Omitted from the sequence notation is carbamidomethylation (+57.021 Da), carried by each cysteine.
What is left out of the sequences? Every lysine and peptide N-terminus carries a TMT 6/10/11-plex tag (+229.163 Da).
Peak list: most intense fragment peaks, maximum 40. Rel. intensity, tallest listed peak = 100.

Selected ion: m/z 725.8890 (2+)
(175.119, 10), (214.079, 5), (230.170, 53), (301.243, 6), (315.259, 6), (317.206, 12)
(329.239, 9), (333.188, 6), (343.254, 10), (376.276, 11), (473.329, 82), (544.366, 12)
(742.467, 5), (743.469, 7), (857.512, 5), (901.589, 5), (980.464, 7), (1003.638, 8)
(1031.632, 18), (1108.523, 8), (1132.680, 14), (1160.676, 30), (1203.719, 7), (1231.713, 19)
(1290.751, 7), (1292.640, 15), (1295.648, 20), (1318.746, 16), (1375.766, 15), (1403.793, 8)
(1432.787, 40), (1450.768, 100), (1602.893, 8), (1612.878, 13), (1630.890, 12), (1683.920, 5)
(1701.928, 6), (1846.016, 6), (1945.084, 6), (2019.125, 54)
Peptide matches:
1) LQGSSLSSESAR (prob. 90%)
Precursor mass error: +0.6 ppm; Share of listed intensity explained: 29%; Backbone bonds with an ion: 4 of 11; Protein: Adenomatous polyposis coli protein (APC, P25054); Protein positions: 1337-1348; Measured neutral mass: 1449.763 Da; Order not shown by the fragments: G3-E9, S10-A11
Fragment matches:
1450.768 precursor
230.170 intact tag
343.254 b_1
175.119 y_1
1108.523 y_11
980.464 y_10
315.259 a_1
333.188 y_3

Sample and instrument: Source organism: Homo sapiens. The sample: material: esophageal biopsy; multiplexed: Barrett's esophagus, paired adjacent normal and non-Barrett's control biopsies. Enzyme: trypsin. The instrument used was Q Exactive HF-X. Note that fragments of known charge are reported as if singly charged.